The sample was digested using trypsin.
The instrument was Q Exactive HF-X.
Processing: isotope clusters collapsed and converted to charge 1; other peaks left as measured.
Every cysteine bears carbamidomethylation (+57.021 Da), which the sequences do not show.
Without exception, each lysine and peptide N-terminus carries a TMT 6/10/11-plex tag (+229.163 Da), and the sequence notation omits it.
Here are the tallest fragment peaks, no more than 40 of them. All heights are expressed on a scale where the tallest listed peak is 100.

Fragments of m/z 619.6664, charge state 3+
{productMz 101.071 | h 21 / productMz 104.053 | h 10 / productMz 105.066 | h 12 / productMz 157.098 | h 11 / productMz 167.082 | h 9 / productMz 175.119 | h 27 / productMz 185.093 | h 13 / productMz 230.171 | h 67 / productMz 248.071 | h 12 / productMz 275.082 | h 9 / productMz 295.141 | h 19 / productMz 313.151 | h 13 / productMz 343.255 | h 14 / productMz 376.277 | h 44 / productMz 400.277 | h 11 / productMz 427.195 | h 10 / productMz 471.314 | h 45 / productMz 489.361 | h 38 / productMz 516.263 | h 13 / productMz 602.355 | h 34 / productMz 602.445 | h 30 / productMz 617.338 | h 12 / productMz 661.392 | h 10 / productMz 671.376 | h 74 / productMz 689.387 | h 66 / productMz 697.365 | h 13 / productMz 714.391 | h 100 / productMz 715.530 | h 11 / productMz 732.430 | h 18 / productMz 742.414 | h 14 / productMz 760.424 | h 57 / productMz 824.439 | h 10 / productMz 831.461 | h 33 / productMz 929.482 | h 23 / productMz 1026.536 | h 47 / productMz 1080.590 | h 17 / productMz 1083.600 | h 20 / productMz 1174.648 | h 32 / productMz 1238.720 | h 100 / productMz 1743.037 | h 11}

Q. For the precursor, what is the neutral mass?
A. (m/z − 1.00728) × 3 = 1855.977 Da.

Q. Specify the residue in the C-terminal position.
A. The residue is arginine (R).

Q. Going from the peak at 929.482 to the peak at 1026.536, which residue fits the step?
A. They sit 97.054 apart, and that matches proline (P) (residue mass 97.053).

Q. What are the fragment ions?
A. 175.12 (y1), 617.34 (y5), 714.39 (y6), 929.48 (y8), 1026.54 (y9), 343.26 (b1), 400.28 (b2), 471.31 (b3), 602.36 (b4), 689.39 (b5), 760.42 (b6), 831.46 (b7), 697.37 (y6-NH3), 824.44 (y7-H2O), 671.38 (b5-H2O), 742.41 (b6-H2O), 661.39 (a5), 732.43 (a6), 157.10 (PS-CO internal), 167.08 (PS-H2O internal), 185.09 (PS internal), 295.14 (PSQ-H2O internal), 313.15 (PSQ internal), 427.20 (SQPN internal), 101.07 (Imm-Q), 104.05 (Imm-M), 230.17 (intact tag)

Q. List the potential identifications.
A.
#1 LGAMSAAPSQPNSQIR, 99%

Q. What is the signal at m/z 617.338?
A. Identity of m/z 617.338: y5 - the last 5 residues (NSQIR), charge 1+.

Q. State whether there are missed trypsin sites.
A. Missed sites: 0.

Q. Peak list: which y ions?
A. y1, y5, y6, y8 and y9.